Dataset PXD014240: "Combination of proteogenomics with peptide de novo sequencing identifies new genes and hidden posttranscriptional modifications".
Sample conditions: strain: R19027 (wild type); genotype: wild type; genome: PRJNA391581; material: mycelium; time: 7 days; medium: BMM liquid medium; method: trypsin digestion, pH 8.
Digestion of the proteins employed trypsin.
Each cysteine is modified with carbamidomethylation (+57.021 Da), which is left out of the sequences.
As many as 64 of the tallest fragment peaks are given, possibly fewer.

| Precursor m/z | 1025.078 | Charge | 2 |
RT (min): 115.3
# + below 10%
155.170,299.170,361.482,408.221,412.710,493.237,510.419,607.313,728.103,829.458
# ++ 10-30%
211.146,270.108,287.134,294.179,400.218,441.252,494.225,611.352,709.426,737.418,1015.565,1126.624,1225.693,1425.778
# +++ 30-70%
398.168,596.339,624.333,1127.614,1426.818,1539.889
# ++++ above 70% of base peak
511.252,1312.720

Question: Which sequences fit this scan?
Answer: LPDGQLISVTPVFAGLFFK (secure, 99%)

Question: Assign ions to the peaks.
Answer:
mz,ion
211.15,b2
270.11,int PDG
294.18,y2
299.17,int GQL
398.17,int PDGQ
441.25,y3
493.24,b5-18
494.23,b5-17
511.25,b5
596.34,a6
607.31,b6-17
611.35,y5
624.33,b6
709.43,a7
737.42,b7
829.46,y7
1126.62,y10
1225.69,y11
1312.72,y12

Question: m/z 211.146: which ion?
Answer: Ion b2 is the peak at m/z 211.146: the first 2 residues (LP), charge 1+.